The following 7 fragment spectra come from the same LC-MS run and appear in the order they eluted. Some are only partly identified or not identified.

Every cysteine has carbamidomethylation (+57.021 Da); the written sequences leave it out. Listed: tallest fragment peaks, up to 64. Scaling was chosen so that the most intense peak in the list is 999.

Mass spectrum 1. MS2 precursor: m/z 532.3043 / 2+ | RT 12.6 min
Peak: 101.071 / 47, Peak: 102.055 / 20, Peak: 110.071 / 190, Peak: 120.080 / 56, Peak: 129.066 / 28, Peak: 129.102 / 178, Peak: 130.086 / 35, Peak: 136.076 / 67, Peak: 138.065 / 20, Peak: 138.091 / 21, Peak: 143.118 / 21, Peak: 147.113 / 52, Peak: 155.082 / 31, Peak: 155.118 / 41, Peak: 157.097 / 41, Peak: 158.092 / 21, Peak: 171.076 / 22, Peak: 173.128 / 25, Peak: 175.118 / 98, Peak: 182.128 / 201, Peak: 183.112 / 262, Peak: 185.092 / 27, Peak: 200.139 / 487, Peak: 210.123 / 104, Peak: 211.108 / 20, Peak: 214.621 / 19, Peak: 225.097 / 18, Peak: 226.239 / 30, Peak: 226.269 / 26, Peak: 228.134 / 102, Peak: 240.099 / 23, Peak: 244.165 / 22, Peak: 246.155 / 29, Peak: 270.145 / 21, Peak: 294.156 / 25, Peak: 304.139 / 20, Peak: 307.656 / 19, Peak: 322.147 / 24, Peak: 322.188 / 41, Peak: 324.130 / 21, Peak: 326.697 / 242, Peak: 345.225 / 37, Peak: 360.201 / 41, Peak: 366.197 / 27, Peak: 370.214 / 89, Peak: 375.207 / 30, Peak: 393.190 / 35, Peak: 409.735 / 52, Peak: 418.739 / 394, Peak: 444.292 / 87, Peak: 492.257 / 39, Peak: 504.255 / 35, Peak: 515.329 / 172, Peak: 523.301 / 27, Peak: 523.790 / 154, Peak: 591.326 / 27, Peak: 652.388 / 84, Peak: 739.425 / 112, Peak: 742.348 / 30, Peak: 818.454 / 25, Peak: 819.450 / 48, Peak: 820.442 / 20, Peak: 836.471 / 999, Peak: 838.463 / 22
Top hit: QVPSHAVVAR
Probability correct: 99%
Mods: none | Share of listed intensity explained: 71% | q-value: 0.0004
Peak labels:
| m/z | ion |
|---|---|
| 101.071 | a1+ |
| 110.071 | imm. H |
| 157.097 | int. PS-CO |
| 158.092 | y1-NH3+ |
| 175.118 | y1+ |
| 185.092 | int. PS |
| 200.139 | a2+ |
| 210.123 | b2-H2O+ |
| 211.108 | b2-NH3+ |
| 225.097 | int. SH |
| 228.134 | b2+ |
| 246.155 | y2+ |
| 326.697 | y6++ |
| 345.225 | y3+ |
| 370.214 | y7++ |
| 393.190 | int. PSHA |
| 409.735 | b8++ |
| 418.739 | y8++ |
| 444.292 | y4+ |
| 492.257 | int. PSHAV |
| 515.329 | y5+ |
| 523.301 | prec-H2O++ |
| 523.790 | prec-NH3++ |
| 591.326 | int. PSHAVV |
| 652.388 | y6+ |
| 739.425 | y7+ |
| 818.454 | b8+ |
| 819.450 | y8-NH3+ |
| 836.471 | y8+ |

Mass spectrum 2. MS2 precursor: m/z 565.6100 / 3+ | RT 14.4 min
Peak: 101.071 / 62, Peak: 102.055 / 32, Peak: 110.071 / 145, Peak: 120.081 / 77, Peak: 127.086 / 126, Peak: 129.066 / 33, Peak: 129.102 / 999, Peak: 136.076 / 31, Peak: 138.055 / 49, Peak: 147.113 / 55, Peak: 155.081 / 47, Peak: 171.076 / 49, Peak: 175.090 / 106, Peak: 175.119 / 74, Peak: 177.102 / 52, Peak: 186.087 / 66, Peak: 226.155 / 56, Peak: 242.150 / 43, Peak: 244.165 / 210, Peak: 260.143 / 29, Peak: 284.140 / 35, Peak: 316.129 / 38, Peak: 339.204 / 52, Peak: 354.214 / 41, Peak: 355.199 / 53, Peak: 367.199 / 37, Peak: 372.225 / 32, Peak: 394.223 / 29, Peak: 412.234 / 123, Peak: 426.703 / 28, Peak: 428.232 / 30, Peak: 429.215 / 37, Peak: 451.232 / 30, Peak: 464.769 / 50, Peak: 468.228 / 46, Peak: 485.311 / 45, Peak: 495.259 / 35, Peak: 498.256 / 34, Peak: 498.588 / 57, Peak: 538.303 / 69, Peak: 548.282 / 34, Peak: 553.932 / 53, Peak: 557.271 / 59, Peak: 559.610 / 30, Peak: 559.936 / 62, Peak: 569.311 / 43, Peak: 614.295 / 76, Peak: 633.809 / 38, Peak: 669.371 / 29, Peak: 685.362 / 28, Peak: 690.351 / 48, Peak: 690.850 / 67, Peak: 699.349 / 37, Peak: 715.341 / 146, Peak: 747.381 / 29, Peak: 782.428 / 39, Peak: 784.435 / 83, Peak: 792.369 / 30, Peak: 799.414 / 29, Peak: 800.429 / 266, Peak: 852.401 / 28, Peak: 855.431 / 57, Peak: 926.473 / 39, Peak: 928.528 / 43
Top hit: QN[Deamidated]GKALETHTYFER
Probability correct: 65%
Runners-up: Q[Deamidated]NGKALETHTYFER, 5%
Peak labels, assuming the first:
| m/z | ion |
|---|---|
| 101.071 | a1+ |
| 102.055 | imm. E |
| 110.071 | imm. H |
| 120.081 | imm. F |
| 136.076 | imm. Y |
| 175.119 | y1+ |
| 426.703 | y6++ |
| 451.232 | y3+ |
| 559.610 | prec-H2O+++ |
| 559.936 | prec-NH3+++ |
| 614.295 | y4+ |
| 633.809 | y10++ |
| 715.341 | y5+ |
| 852.401 | y6+ |

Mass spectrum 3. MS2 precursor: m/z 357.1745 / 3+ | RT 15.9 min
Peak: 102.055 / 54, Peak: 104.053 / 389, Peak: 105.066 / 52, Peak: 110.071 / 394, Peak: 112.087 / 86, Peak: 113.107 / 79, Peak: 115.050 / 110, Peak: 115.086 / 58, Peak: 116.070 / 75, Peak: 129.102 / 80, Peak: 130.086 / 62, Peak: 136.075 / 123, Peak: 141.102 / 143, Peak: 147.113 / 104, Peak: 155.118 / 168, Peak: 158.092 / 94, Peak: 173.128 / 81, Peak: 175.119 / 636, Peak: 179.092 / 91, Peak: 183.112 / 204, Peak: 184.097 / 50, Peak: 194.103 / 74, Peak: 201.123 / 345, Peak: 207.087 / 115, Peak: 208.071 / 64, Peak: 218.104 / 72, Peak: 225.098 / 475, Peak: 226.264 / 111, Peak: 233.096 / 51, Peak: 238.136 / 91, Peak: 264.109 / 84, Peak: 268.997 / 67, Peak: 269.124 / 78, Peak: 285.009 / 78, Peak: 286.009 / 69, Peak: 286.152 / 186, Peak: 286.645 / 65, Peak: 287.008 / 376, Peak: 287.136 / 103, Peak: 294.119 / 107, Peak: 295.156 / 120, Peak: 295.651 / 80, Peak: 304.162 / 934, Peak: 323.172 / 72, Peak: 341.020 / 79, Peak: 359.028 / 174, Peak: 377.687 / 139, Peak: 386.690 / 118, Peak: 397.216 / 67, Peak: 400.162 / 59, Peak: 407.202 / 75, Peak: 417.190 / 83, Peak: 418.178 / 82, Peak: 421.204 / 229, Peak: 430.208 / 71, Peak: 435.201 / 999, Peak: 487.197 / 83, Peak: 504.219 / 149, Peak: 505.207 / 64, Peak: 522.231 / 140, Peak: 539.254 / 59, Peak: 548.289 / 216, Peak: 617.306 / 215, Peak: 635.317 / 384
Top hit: DLSHS[Dehydrated]IMER
Probability correct: 60%
Runners-up: DLS[Dehydrated]HSIMER, 25%
The site of the modification is ambiguous.
Peak labels, assuming the first:
| m/z | ion |
|---|---|
| 102.055 | imm. E |
| 104.053 | imm. M |
| 110.071 | imm. H |
| 112.087 | imm. R-NH3 |
| 155.118 | int. S[Dehydrated]I-CO |
| 158.092 | y1-NH3+ |
| 175.119 | y1+ |
| 179.092 | int. HS[Dehydrated]-CO |
| 183.112 | int. S[Dehydrated]I |
| 201.123 | a2+ |
| 207.087 | int. HS[Dehydrated] |
| 218.104 | y3++ |
| 225.098 | int. SH |
| 286.152 | y2-H2O+ |
| 287.136 | y2-NH3+ |
| 294.119 | int. SHS[Dehydrated] |
| 304.162 | y2+ |
| 377.687 | y6++ |
| 407.202 | int. LSHS[Dehydrated] |
| 417.190 | y3-H2O+ |
| 418.178 | y3-NH3+ |
| 421.204 | y7++ |
| 435.201 | y3+ |
| 504.219 | b5-H2O+ |
| 522.231 | b5+ |
| 548.289 | y4+ |
| 617.306 | y5+ |
| 635.317 | b6+ |

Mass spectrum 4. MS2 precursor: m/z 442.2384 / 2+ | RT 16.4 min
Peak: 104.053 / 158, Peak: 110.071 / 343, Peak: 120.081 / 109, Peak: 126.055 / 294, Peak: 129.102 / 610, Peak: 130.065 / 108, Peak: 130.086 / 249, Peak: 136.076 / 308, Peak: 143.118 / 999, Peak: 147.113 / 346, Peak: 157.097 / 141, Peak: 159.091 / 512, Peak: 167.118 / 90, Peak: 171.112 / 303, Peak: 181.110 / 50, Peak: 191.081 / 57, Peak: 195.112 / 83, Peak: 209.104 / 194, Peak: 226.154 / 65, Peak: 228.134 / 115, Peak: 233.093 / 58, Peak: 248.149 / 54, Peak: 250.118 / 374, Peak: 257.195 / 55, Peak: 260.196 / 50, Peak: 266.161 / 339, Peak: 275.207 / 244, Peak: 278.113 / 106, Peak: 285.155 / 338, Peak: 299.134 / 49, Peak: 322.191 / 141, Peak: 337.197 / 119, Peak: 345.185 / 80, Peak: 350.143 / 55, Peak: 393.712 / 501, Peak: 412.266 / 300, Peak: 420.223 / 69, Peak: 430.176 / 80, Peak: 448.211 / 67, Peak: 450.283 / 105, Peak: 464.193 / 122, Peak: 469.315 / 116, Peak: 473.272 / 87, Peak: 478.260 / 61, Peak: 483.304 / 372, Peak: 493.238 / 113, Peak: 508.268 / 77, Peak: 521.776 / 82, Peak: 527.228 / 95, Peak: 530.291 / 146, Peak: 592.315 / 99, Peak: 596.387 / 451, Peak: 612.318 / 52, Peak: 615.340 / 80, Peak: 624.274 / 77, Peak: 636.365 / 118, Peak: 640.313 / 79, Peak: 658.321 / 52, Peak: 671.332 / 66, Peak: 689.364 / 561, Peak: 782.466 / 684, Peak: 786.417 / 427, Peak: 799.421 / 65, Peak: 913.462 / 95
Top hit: PPPSNMLK
Probability correct: 99%
Mods: none | Share of listed intensity explained: 30% | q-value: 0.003
Peak labels:
| m/z | ion |
|---|---|
| 104.053 | imm. M |
| 129.102 | y1-H2O+ |
| 130.086 | y1-NH3+ |
| 147.113 | y1+ |
| 167.118 | a2+ |
| 195.112 | b2+ |
| 260.196 | y2+ |
| 299.134 | int. PSN |
| 345.185 | y6++ |
| 393.712 | y7++ |
| 430.176 | int. PSNM |
| 493.238 | b5+ |
| 527.228 | int. PPSNM |
| 592.315 | y5+ |
| 624.274 | b6+ |
| 640.313 | int. PPSNML |
| 689.364 | y6+ |
| 786.417 | y7+ |

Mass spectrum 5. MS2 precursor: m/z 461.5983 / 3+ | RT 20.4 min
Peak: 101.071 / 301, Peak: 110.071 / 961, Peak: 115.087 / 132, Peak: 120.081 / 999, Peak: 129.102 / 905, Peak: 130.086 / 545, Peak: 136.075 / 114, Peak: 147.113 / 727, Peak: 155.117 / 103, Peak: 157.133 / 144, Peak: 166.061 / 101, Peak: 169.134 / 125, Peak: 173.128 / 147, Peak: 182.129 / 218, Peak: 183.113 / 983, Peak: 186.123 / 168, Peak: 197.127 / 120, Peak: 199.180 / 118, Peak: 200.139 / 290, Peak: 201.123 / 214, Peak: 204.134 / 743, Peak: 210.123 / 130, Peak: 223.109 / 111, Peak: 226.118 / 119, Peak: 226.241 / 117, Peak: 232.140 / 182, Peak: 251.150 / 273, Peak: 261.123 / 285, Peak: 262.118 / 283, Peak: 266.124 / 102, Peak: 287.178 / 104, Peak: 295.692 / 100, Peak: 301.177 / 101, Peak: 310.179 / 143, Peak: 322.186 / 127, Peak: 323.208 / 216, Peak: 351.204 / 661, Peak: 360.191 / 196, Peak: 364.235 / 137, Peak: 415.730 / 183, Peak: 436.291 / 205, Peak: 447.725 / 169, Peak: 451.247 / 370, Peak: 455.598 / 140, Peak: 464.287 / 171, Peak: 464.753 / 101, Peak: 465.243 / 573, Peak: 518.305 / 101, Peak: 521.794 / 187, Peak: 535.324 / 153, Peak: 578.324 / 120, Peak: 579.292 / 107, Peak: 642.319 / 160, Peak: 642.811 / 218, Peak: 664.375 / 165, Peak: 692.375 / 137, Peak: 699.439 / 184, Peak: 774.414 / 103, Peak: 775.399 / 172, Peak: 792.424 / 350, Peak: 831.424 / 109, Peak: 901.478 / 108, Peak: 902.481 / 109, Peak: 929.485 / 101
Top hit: QVLLHQQ[Deamidated]ALFGK
Probability correct: 95%
Runners-up: QVLLHQ[Deamidated]QALFGK, 5%
The site of the modification is ambiguous.
Mods: deamidation on Q7 | Share of listed intensity explained: 62% | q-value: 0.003
Peak labels, assuming the first:
| m/z | ion |
|---|---|
| 101.071 | a1+ |
| 110.071 | imm. H |
| 120.081 | imm. F |
| 129.102 | y1-H2O+ |
| 130.086 | y1-NH3+ |
| 147.113 | y1+ |
| 186.123 | y2-H2O+ |
| 200.139 | a2+ |
| 204.134 | y2+ |
| 210.123 | b2-H2O+ |
| 251.150 | int. LH |
| 266.124 | int. HQ |
| 287.178 | b5-H2O++ |
| 323.208 | b3-H2O+ |
| 351.204 | y3+ |
| 364.235 | int. LLH |
| 415.730 | b7-H2O++ |
| 436.291 | b4-H2O+ |
| 451.247 | b8-H2O++ |
| 455.598 | prec-H2O+++ |
| 464.287 | y4+ |
| 465.243 | y8++ |
| 535.324 | y5+ |
| 578.324 | y10++ |
| 775.399 | y7-NH3+ |
| 792.424 | y7+ |
| 902.481 | b8-NH3+ |
| 929.485 | y8+ |

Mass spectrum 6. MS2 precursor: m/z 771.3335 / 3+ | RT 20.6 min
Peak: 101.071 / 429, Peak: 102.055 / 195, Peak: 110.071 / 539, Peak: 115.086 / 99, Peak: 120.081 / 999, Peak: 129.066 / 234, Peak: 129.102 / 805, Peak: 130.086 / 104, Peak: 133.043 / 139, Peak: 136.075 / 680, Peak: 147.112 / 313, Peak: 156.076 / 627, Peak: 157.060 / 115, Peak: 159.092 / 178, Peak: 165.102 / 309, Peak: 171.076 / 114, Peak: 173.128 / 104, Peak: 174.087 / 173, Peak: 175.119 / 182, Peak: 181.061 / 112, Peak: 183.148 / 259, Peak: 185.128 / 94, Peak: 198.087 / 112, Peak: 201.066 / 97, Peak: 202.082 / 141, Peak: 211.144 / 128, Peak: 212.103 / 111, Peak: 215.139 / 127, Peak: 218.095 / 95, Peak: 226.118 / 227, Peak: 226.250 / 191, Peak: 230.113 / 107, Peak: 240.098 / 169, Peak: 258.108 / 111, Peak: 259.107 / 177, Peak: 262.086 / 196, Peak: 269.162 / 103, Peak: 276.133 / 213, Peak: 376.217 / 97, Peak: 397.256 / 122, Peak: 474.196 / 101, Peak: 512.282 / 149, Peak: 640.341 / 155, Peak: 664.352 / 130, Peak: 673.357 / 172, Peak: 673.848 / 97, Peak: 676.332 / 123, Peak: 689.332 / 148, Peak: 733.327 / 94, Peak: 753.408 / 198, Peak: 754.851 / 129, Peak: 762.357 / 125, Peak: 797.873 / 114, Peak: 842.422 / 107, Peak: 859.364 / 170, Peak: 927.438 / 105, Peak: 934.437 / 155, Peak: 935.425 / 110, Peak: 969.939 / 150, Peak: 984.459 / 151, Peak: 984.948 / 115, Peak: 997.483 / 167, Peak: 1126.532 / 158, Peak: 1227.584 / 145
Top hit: TY[Phospho]TCVVMHEALHNHYTQK
Probability correct: 55%
Runners-up: T[Phospho]YTCVVMHEALHNHYTQK, 25%
The site of the modification is ambiguous.
Peak labels, assuming the first:
| m/z | ion |
|---|---|
| 101.071 | imm. Q |
| 102.055 | imm. E |
| 110.071 | imm. H |
| 129.102 | y1-H2O+ |
| 130.086 | y1-NH3+ |
| 133.043 | imm. C(cam) |
| 136.075 | imm. Y |
| 147.112 | y1+ |
| 376.217 | y3+ |
| 676.332 | y5+ |
| 689.332 | y11++ |
| 754.851 | y12++ |
| 927.438 | y7+ |
| 984.459 | y16++ |

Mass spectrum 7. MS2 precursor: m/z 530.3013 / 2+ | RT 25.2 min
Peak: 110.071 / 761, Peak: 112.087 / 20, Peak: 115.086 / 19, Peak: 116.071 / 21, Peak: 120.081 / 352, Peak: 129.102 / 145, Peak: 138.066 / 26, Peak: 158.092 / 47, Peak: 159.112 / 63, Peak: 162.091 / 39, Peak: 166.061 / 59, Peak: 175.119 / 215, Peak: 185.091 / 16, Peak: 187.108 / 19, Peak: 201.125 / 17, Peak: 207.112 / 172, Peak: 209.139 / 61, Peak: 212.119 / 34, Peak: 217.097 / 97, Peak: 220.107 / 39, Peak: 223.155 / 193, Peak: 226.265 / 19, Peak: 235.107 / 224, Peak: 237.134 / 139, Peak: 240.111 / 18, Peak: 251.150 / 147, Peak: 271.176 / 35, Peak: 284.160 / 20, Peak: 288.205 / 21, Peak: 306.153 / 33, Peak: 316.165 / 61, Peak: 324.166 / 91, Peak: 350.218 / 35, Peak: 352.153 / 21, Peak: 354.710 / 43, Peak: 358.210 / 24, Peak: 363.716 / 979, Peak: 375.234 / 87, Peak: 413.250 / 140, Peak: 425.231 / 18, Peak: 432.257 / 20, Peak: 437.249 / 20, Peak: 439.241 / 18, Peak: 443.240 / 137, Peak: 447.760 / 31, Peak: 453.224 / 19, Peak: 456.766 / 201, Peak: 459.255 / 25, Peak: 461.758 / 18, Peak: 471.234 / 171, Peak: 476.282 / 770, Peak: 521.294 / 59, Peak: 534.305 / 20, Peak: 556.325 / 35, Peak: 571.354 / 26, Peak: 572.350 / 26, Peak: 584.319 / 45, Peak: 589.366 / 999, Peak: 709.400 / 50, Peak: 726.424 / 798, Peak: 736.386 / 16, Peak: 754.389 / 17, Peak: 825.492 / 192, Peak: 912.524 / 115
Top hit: FSVHITSLR
Probability correct: 99%
Mods: none | Share of listed intensity explained: 93% | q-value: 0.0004
Peak labels:
| m/z | ion |
|---|---|
| 110.071 | imm. H |
| 112.087 | imm. R-NH3 |
| 120.081 | imm. F |
| 158.092 | y1-NH3+ |
| 159.112 | int. SV-CO |
| 175.119 | y1+ |
| 187.108 | int. SV |
| 201.125 | int. SL |
| 207.112 | a2+ |
| 209.139 | int. VH-CO |
| 217.097 | b2-H2O+ |
| 223.155 | int. HI-CO |
| 235.107 | b2+ |
| 237.134 | int. VH |
| 251.150 | int. HI |
| 271.176 | y2-NH3+ |
| 288.205 | y2+ |
| 306.153 | int. SVH-H2O |
| 316.165 | b3-H2O+ |
| 324.166 | int. SVH |
| 350.218 | int. VHI |
| 354.710 | y6-H2O++ |
| 358.210 | y3-NH3+ |
| 363.716 | y6++ |
| 375.234 | y3+ |
| 413.250 | y7++ |
| 437.249 | int. SVHI |
| 443.240 | b8++ |
| 447.760 | y8-H2O++ |
| 453.224 | b4-H2O+ |
| 456.766 | y8++ |
| 459.255 | y4-NH3+ |
| 471.234 | b4+ |
| 476.282 | y4+ |
| 521.294 | prec-H2O++ |
| 556.325 | a5+ |
| 571.354 | y5-H2O+ |
| 584.319 | b5+ |
| 589.366 | y5+ |
| 709.400 | y6-NH3+ |
| 726.424 | y6+ |
| 754.389 | b7-H2O+ |
| 825.492 | y7+ |
| 912.524 | y8+ |

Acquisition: Enzymatic digestion was performed using trypsin. The instrument used was Orbitrap Exploris 480.